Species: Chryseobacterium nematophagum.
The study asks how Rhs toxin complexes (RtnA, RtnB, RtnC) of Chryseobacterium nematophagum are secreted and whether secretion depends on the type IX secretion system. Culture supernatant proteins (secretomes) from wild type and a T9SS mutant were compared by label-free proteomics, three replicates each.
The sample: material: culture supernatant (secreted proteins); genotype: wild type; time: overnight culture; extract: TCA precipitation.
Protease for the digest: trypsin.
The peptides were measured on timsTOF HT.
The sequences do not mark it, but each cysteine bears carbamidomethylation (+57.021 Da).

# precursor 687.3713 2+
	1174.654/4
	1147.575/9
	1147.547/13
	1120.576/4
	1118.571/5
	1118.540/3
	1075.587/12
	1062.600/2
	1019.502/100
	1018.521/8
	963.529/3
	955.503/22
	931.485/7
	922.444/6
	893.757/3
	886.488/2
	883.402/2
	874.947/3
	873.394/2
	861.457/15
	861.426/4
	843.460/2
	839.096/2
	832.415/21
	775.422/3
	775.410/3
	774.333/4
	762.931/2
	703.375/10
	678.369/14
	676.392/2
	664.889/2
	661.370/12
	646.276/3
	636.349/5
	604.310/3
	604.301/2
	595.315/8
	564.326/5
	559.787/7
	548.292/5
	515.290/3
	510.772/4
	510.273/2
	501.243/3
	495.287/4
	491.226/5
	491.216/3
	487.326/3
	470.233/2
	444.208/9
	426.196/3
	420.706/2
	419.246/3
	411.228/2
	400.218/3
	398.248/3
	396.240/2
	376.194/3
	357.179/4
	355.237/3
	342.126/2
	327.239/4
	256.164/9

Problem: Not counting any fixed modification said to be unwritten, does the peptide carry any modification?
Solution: No reportable modification.

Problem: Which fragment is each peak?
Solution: 419.246 y3, 548.292 y4, 661.370 y5, 861.457 y7, 1075.587 y9, 1174.654 y10, 400.218 b4, 955.503 b9, 495.287 b5-H2O, 678.369 precursor-H2O++

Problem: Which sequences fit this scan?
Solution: {"QAVTIAEIEPFR": 0.99}
Looks chimeric with: NIESVEVIDGSGR (2+), giving 357.179 b3, 376.194 y4, 491.226 y5, 604.310 y6, 703.375 y7, 931.485 y9, 1018.521 y10, 1147.575 y11